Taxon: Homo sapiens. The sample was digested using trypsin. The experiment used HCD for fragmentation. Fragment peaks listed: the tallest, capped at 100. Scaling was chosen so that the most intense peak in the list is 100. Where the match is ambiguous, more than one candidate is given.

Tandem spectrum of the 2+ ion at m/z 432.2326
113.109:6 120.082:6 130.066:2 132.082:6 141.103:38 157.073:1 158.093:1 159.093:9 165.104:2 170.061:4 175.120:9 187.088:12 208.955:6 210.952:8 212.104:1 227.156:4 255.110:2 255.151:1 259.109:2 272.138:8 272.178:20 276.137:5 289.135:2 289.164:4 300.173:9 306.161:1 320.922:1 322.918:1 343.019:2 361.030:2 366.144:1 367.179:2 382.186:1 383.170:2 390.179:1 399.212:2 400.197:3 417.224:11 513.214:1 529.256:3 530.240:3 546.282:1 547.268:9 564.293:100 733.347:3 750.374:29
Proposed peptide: IWFQNR
Certainty: confident, 98%
Mods: none; Calculated mass: 862.4450 Da; Explained intensity: 66%; Measured neutral mass: 862.451 Da
Peak identities:
  175.120 y1
  289.164 y2
  417.224 y3
  564.293 y4
  750.374 y5
  300.173 b2
  158.093 y1-17
  272.138 y2-17
  399.212 y3-18
  400.197 y3-17
  546.282 y4-18
  547.268 y4-17
  733.347 y5-17
  367.179 y5-17^2
  272.178 a2
  276.137 FQ internal
  390.179 FQN internal
  120.082 imm(F)
  159.093 imm(W)